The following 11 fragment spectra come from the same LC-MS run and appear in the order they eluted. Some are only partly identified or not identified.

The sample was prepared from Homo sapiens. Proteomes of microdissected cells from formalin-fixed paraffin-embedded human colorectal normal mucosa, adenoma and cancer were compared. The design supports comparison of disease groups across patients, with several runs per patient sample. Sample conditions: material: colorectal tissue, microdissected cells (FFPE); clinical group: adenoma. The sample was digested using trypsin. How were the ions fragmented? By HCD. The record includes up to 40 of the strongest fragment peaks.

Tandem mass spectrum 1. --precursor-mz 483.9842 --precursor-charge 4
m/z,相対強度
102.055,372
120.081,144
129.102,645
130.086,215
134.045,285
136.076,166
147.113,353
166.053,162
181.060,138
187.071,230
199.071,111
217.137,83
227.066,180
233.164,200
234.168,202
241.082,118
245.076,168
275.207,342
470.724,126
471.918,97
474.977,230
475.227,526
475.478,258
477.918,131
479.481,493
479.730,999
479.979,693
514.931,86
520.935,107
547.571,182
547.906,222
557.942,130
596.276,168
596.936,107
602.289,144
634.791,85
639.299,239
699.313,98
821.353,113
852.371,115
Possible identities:
- QDEEQRLKEEEEDKK (prob. 90%)
Error: +0.2 ppm
Bond coverage: 5 of 14
Neutral mass: 1931.908 Da
Fragment ions: 102.06 (imm(E)), 129.10 (y(1)-H2O), 130.09 (y(1)-NH3), 147.11 (y(1)), 227.07 (b(2)-NH3), 275.21 (y(2)), 477.92 (y(11)³⁺), 479.48 (prec-H2O⁴⁺), 479.73 (prec-NH3⁴⁺), 479.98 (prec-NH3⁴⁺ iso1), 520.94 (y(12)³⁺), 596.28 (b(14)³⁺), 602.29 (y(14)³⁺), 634.79 (b(10)-NH3²⁺), 699.31 (b(11)-NH3²⁺), 821.35 (b(13)-NH3²⁺)

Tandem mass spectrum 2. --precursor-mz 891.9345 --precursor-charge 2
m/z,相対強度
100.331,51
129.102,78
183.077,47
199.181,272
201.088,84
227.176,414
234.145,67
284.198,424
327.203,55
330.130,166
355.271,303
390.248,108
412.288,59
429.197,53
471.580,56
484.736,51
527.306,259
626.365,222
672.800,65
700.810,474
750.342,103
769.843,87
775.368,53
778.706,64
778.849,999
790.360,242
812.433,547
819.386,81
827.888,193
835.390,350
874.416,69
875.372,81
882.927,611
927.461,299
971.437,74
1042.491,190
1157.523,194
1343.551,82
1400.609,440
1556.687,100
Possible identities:
- ILGVGGEDDDGEVHRSK (prob. 99%)
Error: +0.0 ppm
Bond coverage: 12 of 16
Neutral mass: 1781.854 Da
Fragment ions: 129.10 (y(1)-H2O), 199.18 (a(2)), 227.18 (b(2)), 234.15 (y(2)), 284.20 (b(3)), 327.20 (internal-LGVG), 390.25 (y(3)), 527.31 (y(4)), 626.37 (y(5)), 700.81 (y(13)²⁺), 750.34 (y(14)²⁺), 769.84 (y(15)-H2O²⁺), 775.37 (b(15)²⁺), 778.85 (y(15)²⁺), 812.43 (y(7)), 835.39 (y(16)²⁺), 882.93 (prec-H2O²⁺), 927.46 (y(8)), 971.44 (b(10)), 1042.49 (y(9)), 1157.52 (y(10)), 1400.61 (y(13)), 1556.69 (y(15))

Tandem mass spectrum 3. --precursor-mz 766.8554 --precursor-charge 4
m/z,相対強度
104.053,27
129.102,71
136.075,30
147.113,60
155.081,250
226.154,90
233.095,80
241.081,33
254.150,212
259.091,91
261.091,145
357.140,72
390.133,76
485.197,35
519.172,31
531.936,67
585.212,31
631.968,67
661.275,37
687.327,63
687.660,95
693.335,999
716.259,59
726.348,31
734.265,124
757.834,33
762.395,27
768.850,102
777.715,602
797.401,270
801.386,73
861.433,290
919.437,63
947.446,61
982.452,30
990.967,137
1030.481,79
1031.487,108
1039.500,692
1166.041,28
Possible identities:
- MEEESGAPGVPSGN[Deamidated]GAPGPKGEGERPAQNEK (prob. 90%)
Error: +2.8 ppm
Bond coverage: 12 of 30
Neutral mass: 3063.392 Da
Fragment ions: 104.05 (imm(M)), 129.10 (y(1)-H2O), 147.11 (y(1)), 155.08 (internal-PG), 226.15 (internal-PK), 233.10 (a(2)), 241.08 (internal-EE-H2O), 254.15 (internal-PGV), 259.09 (internal-EE), 261.09 (b(2)), 357.14 (internal-PSGN[Deamidated]), 390.13 (b(3)), 485.20 (internal-PSGN[Deamidated]GA), 519.17 (b(4)), 531.94 (y(15)³⁺), 631.97 (y(19)³⁺), 693.34 (y(21)³⁺), 716.26 (b(7)-H2O), 726.35 (y(22)³⁺), 734.27 (b(7)), 777.72 (y(24)³⁺), 797.40 (y(15)²⁺), 801.39 (y(25)³⁺), 861.43 (y(17)²⁺), 947.45 (y(19)²⁺), 982.45 (y(20)-NH3²⁺), 990.97 (y(20)²⁺), 1030.48 (y(21)-H2O²⁺), 1039.50 (y(21)²⁺)

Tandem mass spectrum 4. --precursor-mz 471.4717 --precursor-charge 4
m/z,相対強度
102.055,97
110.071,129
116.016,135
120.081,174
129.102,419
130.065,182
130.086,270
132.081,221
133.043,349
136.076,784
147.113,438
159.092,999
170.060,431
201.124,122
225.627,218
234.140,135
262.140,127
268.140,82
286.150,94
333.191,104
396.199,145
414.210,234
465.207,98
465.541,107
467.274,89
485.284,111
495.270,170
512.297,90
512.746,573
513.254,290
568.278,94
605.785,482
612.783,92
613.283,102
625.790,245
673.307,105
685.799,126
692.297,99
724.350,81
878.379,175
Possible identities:
- ERQVC[Carbamidomethyl]WGARDEYWK (prob. 99%)
Error: -0.2 ppm
Bond coverage: 7 of 13
Neutral mass: 1881.858 Da
Fragment ions: 102.06 (a(1)), 129.10 (y(1)-H2O), 130.09 (y(1)-NH3), 133.04 (imm(C(cam))), 136.08 (imm(Y)), 147.11 (y(1)), 159.09 (imm(W)), 268.14 (b(2)-H2O), 286.15 (b(2)), 333.19 (y(2)), 396.20 (b(3)-H2O), 414.21 (b(3)), 495.27 (b(4)-H2O), 512.75 (y(8)²⁺), 605.79 (y(9)²⁺), 673.31 (b(5)), 685.80 (y(10)²⁺)

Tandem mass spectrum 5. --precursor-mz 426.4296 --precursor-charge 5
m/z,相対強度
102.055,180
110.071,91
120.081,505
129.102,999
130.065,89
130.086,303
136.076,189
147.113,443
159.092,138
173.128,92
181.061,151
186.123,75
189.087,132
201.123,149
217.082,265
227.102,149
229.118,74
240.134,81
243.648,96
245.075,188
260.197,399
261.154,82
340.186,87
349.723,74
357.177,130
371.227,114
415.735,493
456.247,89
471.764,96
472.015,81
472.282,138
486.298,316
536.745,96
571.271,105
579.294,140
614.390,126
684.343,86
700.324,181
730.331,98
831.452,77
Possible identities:
- DEERAVKDELLSEKPEIK (prob. 99%)
Error: +2.7 ppm
Bond coverage: 9 of 17
Neutral mass: 2127.112 Da
Fragment ions: 102.06 (imm(E)), 129.10 (y(1)-H2O), 130.09 (y(1)-NH3), 147.11 (y(1)), 173.13 (internal-LS-CO), 201.12 (internal-LS), 217.08 (a(2)), 227.10 (internal-PE), 243.65 (y(4)²⁺), 245.08 (b(2)), 260.20 (y(2)), 340.19 (internal-PEI), 371.23 (y(3)-H2O), 415.74 (y(7)²⁺), 472.28 (y(8)²⁺), 486.30 (y(4)), 536.75 (b(9)²⁺), 614.39 (y(5)), 684.34 (b(12)-H2O²⁺), 700.32 (b(6))

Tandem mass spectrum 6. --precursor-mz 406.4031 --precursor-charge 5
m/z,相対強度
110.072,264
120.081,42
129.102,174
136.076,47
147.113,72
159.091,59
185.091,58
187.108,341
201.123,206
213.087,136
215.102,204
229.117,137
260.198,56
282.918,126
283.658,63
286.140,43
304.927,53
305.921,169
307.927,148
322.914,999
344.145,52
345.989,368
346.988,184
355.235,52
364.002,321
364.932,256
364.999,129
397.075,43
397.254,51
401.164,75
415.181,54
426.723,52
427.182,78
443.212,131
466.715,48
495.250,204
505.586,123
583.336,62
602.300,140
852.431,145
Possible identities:
- VDIDAPDVDVHGPDWHLK (prob. 70%)
- VDIN[Deamidated]APDVDVHGPDWHLK (prob. 20%)
Neutral mass: 2026.979 Da
Fragment ions (top candidate): 110.07 (imm(H)), 129.10 (y(1)-H2O), 147.11 (y(1)), 159.09 (imm(W)), 187.11 (a(2)), 215.10 (b(2)), 260.20 (y(2)), 283.66 (y(4)-NH3²⁺), 344.15 (internal-DID), 397.25 (y(3)), 415.18 (internal-DIDA), 426.72 (y(7)²⁺), 427.18 (internal-PDVD), 443.21 (b(4)), 495.25 (y(8)²⁺), 505.59 (y(13)³⁺), 583.34 (y(4)), 602.30 (y(10)²⁺), 852.43 (y(7))

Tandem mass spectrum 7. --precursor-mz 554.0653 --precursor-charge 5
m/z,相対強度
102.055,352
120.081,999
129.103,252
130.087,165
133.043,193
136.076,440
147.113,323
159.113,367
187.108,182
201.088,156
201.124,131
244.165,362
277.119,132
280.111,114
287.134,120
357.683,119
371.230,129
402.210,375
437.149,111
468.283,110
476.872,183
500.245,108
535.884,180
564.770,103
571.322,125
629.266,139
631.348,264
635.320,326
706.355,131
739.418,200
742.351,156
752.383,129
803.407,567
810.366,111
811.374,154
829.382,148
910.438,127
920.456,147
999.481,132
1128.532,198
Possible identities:
- AYHEQLSVAEITNAC[Carbamidomethyl]FEPANQM[Oxidation]VK (prob. 90%)
Error: +4.0 ppm
Bond coverage: 9 of 23
Neutral mass: 2765.290 Da
Fragment ions: 102.06 (imm(E)), 120.08 (imm(F)), 129.10 (y(1)-H2O), 130.09 (y(1)-NH3), 133.04 (imm(C(cam))), 136.08 (imm(Y)), 147.11 (y(1)), 159.11 (internal-SV-CO), 187.11 (internal-SV), 201.09 (internal-AE), 201.12 (internal-LS), 277.12 (internal-FE), 287.13 (internal-TNA), 371.23 (internal-LSVA), 402.21 (y(7)²⁺), 437.15 (internal-C[Carbamidomethyl]FE), 500.25 (b(9)²⁺), 564.77 (b(10)²⁺), 571.32 (y(5)-CH4SO), 629.27 (b(5)), 635.32 (y(5)), 706.36 (y(6)), 742.35 (b(6)), 803.41 (y(7)), 811.37 (b(7)-H2O), 829.38 (b(7)), 910.44 (b(8)-H2O), 999.48 (b(9)), 1128.53 (b(10))

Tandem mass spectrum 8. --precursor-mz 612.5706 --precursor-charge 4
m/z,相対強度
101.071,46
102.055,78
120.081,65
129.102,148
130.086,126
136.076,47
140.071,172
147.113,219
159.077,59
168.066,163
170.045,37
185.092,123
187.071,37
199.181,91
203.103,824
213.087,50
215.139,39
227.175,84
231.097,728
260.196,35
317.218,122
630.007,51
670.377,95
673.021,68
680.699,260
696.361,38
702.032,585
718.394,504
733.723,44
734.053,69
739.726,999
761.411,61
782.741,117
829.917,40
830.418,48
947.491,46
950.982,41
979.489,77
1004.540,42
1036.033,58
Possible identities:
- TEISEM[Oxidation]NRNISRLQAEIEGLK (prob. 90%)
Error: +1.9 ppm
Bond coverage: 8 of 20
Neutral mass: 2446.253 Da
Fragment ions: 101.07 (imm(Q)), 102.06 (imm(E)), 129.10 (y(1)-H2O), 130.09 (y(1)-NH3), 147.11 (y(1)), 159.08 (internal-EG-CO), 187.07 (internal-EG), 203.10 (a(2)), 213.09 (b(2)-H2O), 231.10 (b(2)), 260.20 (y(2)), 317.22 (y(3)), 630.01 (y(16)³⁺), 670.38 (y(6)-H2O), 673.02 (y(17)³⁺), 702.03 (y(18)³⁺), 739.73 (y(19)³⁺), 782.74 (y(20)³⁺)

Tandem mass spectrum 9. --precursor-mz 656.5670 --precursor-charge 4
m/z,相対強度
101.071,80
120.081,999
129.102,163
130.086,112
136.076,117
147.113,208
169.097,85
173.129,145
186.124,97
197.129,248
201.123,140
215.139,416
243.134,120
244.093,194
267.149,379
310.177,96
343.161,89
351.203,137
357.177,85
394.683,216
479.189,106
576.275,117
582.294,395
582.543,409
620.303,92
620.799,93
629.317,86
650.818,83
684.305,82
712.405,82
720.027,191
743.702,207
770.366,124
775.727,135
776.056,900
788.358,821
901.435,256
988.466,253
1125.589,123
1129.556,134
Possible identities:
- ELATC[Carbamidomethyl]RSTSFNVQDLLPDHEYK (prob. 90%)
Error: +0.2 ppm
Bond coverage: 8 of 21
Neutral mass: 2622.239 Da
Fragment ions: 101.07 (imm(Q)), 120.08 (imm(F)), 129.10 (y(1)-H2O), 130.09 (y(1)-NH3), 136.08 (imm(Y)), 147.11 (y(1)), 215.14 (a(2)), 243.13 (b(2)), 244.09 (internal-QD), 310.18 (y(2)), 343.16 (internal-VQD), 357.18 (b(6)-H2O²⁺), 394.68 (y(6)²⁺), 479.19 (internal-PDHE), 576.28 (y(4)), 620.30 (y(10)-H2O²⁺), 620.80 (y(10)-NH3²⁺), 629.32 (y(10)²⁺), 788.36 (y(6)), 901.44 (y(7)), 988.47 (b(9)-H2O), 1129.56 (y(9))

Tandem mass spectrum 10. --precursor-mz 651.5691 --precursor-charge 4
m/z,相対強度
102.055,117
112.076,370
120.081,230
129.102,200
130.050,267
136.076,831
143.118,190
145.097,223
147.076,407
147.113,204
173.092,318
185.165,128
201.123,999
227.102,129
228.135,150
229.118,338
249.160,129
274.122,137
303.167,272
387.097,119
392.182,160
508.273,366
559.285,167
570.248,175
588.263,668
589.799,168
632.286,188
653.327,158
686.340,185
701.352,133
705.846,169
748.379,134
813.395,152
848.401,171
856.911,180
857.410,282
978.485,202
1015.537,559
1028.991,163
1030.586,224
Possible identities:
- DLYAN[Deamidated]TVLSGGTTMYPGIADRMQK (prob. 85%)
Error: +2.5 ppm
Bond coverage: 9 of 23
Neutral mass: 2602.247 Da
Fragment ions: 129.10 (y(1)-H2O), 136.08 (imm(Y)), 147.11 (y(1)), 201.12 (a(2)), 229.12 (b(2)), 392.18 (b(3)), 508.27 (y(9)²⁺), 589.80 (y(10)²⁺), 705.85 (y(12)²⁺), 748.38 (y(6)), 813.40 (y(15)²⁺), 848.40 (y(16)-NH3²⁺), 856.91 (y(16)²⁺), 857.41 (y(16)²⁺ iso1), 978.49 (b(9)), 1015.54 (y(9))

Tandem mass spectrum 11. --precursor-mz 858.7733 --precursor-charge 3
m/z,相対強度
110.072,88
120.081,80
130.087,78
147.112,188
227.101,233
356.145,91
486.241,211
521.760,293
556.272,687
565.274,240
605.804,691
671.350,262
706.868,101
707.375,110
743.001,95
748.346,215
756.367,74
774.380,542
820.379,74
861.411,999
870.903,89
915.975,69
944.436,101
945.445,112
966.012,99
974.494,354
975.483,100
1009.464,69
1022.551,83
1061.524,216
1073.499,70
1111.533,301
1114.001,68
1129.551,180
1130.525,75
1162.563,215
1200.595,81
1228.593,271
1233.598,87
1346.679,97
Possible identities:
- EVVRSAEEAASVLATSISPEQC[Carbamidomethyl]IK (prob. 90%)
Error: -1.0 ppm
Bond coverage: 11 of 23
Neutral mass: 2573.298 Da
Fragment ions: 130.09 (y(1)-NH3), 147.11 (y(1)), 227.10 (internal-PE), 486.24 (b(9)²⁺), 521.76 (b(10)²⁺), 556.27 (b(11)-H2O²⁺), 565.27 (b(11)²⁺), 605.80 (b(12)-H2O²⁺), 671.35 (b(13)²⁺), 706.87 (b(14)²⁺), 707.38 (b(14)²⁺ iso1), 756.37 (y(6)-H2O), 774.38 (y(6)), 861.41 (y(7)), 974.49 (y(8)), 1061.52 (y(9)), 1111.53 (b(11)-H2O), 1129.55 (b(11)), 1162.56 (y(10)), 1233.60 (y(11)), 1346.68 (y(12))